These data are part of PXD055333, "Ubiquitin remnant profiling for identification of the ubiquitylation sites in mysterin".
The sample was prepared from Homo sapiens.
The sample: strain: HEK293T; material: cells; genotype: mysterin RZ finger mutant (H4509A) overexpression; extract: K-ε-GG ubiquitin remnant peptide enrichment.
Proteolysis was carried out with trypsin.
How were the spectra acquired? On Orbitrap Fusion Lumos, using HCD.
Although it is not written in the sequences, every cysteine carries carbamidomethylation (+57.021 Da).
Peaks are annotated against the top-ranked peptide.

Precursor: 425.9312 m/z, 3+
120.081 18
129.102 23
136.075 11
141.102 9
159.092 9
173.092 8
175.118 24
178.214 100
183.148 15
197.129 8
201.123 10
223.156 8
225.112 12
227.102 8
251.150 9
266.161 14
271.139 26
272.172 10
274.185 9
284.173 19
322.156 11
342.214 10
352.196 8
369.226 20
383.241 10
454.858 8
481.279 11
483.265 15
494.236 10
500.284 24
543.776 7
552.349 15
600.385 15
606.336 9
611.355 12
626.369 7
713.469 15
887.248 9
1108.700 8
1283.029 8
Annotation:
284.173 y2
383.241 y3
611.355 y5
342.214 b2
552.349 b4
129.102 y1-H2O
266.161 y2-H2O
Ranked matches: {"VK[+114.0429]PIIDLVHK": "high, 90%"}
Mods: a diglycine remnant of ubiquitin on K2
Formula: C59H102N16O15
Theoretical neutral mass: 1274.7711 Da
Bonds covered: 5 of 9
Neutral mass: 1274.772 Da
Order not fixed by the main ion series: V1-K2, P3-I4, D6-L7, H9-K10